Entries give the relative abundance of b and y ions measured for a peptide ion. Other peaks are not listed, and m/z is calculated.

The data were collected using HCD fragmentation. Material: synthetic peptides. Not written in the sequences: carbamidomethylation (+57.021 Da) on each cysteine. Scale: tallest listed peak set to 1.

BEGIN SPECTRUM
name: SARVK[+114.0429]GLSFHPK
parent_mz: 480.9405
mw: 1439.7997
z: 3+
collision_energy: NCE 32
Peak m/z;Rel. Int.;Ion
147.113;0.150;y1
159.076;0.060;b2
244.166;0.910;y2
264.650;0.020;y4 2+
308.166;0.050;y5 2+
315.178;0.300;b3
328.696;0.210;b5 2+
357.206;0.050;b6 2+
364.708;0.040;y6 2+
381.224;0.190;y3
413.748;0.050;b7 2+
414.246;0.240;b4
457.264;0.060;b8 2+
528.293;0.300;y4
563.822;0.030;y9 2+
615.325;1.000;y5
641.873;0.240;y10 2+
656.384;0.220;b5
677.391;0.130;y11 2+
713.405;0.190;b6
728.409;0.190;y6
785.430;0.610;y7
826.489;0.040;b7
913.521;0.020;b8
1060.590;0.070;b9
END SPECTRUM

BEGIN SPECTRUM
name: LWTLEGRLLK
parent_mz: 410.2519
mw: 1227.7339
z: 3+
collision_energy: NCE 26
Peak m/z;Rel. Int.;Ion
147.113;0.090;y1
187.144;0.340;y3 2+
260.197;0.020;y2
293.705;0.040;y5 2+
300.171;0.160;b2
358.227;0.040;y6 2+
401.218;0.010;b3
414.769;0.160;y7 2+
465.293;1.000;y8 2+
558.332;0.460;y9 2+
586.404;0.150;y5
715.446;0.430;y6
828.530;0.150;y7
856.468;0.010;b7
929.578;0.060;y8
969.552;0.030;b8
END SPECTRUM

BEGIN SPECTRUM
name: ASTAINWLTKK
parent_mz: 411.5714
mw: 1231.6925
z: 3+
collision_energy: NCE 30
Peak m/z;Rel. Int.;Ion
147.113;0.240;y1
159.076;0.390;b2
245.173;0.030;y4 2+
260.124;0.130;b3
275.208;0.210;y2
331.161;0.030;b4
338.213;0.040;y5 2+
376.255;0.610;y3
395.235;0.180;y6 2+
451.777;0.410;y7 2+
487.295;0.510;y8 2+
489.340;0.440;y4
537.819;0.410;y9 2+
558.288;0.010;b6
581.335;0.240;y10 2+
675.419;0.450;y5
789.462;1.000;y6
902.546;0.450;y7
973.583;0.230;y8
END SPECTRUM

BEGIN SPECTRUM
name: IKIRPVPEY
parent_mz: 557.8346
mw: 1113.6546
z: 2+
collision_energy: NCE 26
Peak m/z;Rel. Int.;Ion
182.081;0.270;y1
242.186;0.130;b2
311.124;0.020;y2
354.250;0.030;b6 2+
355.270;0.040;b3
402.776;0.230;b7 2+
408.177;0.770;y3
467.298;0.620;b8 2+
501.293;0.270;y8 2+
511.371;0.070;b4
604.298;0.050;y5
608.424;0.020;b5
707.493;1.000;b6
760.399;0.110;y6
873.483;0.750;y7
933.588;0.340;b8
1001.578;0.060;y8
END SPECTRUM

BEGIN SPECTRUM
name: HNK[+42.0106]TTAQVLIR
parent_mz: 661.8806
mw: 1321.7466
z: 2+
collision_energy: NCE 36
Peak m/z;Rel. Int.;Ion
175.119;0.400;y1
252.109;0.760;b2
288.203;0.080;y2
401.287;0.110;y3
422.215;0.110;b3
461.741;0.010;b8 2+
500.355;0.090;y4
523.262;0.040;b4
624.310;0.030;b5
628.414;0.110;y5
695.347;0.040;b6
699.451;0.210;y6
800.499;0.480;y7
823.406;0.100;b7
901.547;0.940;y8
922.474;0.070;b8
1035.558;0.030;b9
1071.652;0.840;y9
1185.695;1.000;y10
END SPECTRUM